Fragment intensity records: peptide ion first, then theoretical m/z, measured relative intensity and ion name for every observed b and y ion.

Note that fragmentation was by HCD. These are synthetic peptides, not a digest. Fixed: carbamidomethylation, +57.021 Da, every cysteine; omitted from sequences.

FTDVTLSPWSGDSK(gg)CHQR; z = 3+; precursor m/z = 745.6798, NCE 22
175.12 2 y1
249.12 15 b2
364.15 17 b3
463.22 11 b4
564.27 6 b5
594.76 2 y9^2
600.27 1 y4
677.35 4 b6
687.80 3 y10^2
736.33 54 y11^2
764.38 2 b7
779.84 58 y12^2
836.39 43 y13^2
861.44 2 b8
886.91 100 y14^2
929.44 3 y6
936.44 20 y15^2
993.96 71 y16^2
1044.46 11 y7
1188.52 2 y9
1471.65 2 y11

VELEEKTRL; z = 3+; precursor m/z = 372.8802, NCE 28
132.10 67 y1
229.12 27 b2
288.20 11 y2
388.22 46 y6^2
389.25 43 y3
444.76 98 y7^2
509.28 81 y8^2
517.35 54 y4
646.39 90 y5
775.43 100 y6

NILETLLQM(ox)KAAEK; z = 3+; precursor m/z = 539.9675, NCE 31
147.11 11 y1
228.13 26 b2
276.16 5 y2
341.22 7 b3
347.19 5 y3
411.21 3 y7^2
418.23 5 y4
467.75 6 y8^2
524.30 8 y9^2
546.32 3 y5
574.82 28 y10^2
639.34 28 y11^2
693.36 7 y6
695.88 100 y12^2
752.43 4 y13^2
821.42 11 y7
934.50 11 y8
1047.59 3 y9
1148.63 4 y10

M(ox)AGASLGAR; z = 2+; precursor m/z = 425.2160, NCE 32
175.12 70 y1
219.08 32 b2
246.16 24 y2
276.10 9 b3
303.18 37 y3
416.26 25 y4
503.29 38 y5
574.33 17 y6
631.35 100 y7
702.39 34 y8

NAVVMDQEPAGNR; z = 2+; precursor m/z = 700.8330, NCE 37
175.12 14 y1
186.09 66 b2
285.16 100 b3
289.16 2 y2
346.18 6 y3
384.22 8 b4
417.22 4 y4
514.27 74 y5
643.32 13 y6
771.37 51 y7
886.40 33 y8
887.39 7 b8
1017.44 63 y9
1116.51 76 y10
1215.58 12 y11

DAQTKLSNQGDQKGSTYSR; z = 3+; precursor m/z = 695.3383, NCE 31
175.12 5 y1
187.07 11 b2
262.15 8 y2
315.13 9 b3
416.18 11 b4
425.21 7 y3
521.25 5 y9^2
526.26 11 y4
544.27 6 b5
613.29 17 y5
670.32 100 y6
670.81 4 y12^2
707.85 8 b13^2
714.33 9 y13^2
744.39 8 b7
770.87 11 y14^2
834.92 15 y15^2
885.44 29 y16^2
949.47 6 y17^2